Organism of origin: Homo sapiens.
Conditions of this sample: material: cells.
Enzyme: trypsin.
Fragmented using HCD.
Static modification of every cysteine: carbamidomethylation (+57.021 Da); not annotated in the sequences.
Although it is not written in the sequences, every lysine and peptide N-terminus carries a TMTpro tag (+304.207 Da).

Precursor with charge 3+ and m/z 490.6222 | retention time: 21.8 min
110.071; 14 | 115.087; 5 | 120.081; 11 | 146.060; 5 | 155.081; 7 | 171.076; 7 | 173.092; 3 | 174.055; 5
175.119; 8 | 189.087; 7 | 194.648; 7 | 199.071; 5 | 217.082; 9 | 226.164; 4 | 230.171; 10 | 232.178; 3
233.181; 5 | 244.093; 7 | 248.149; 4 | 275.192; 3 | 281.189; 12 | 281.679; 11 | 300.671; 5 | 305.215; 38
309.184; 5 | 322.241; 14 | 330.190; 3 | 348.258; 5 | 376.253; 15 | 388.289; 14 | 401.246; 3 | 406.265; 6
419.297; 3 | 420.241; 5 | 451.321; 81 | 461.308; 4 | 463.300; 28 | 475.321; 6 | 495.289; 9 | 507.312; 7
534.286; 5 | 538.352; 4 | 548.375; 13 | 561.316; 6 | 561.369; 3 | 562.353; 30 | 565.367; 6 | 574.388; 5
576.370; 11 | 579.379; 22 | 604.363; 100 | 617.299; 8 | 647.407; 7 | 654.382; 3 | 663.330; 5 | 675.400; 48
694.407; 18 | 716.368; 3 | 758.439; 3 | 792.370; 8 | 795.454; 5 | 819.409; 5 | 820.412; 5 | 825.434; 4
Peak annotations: 604.363 is b3; 451.321 is y1; 675.400 is b4; 305.215 is intact tag; 562.353 is y2-NH3; 579.379 is y2; 694.407 is y3; 376.253 is b1; 576.370 is a3; 281.679 is y2-NH3 2+; 217.082 is TD internal; 244.093 is DQ internal; 155.081 is AT-H2O internal; 647.407 is a4; 189.087 is TD-CO internal; 795.454 is y4; 348.258 is a1; 199.071 is TD-H2O internal; 226.164 is y1 2+; 561.369 is y2-H2O; 758.439 is b5-H2O; 173.092 is AT internal
Peptide matches:
* ADLATDQK (prob. 99%)
Modifications: only the fixed ones | Molecular formula: C51[13C]14H110N12[15N]4O21 | Theoretical neutral mass: 1468.8383 Da | Bond coverage: 6 of 7 | Order taken from the database: D2-L3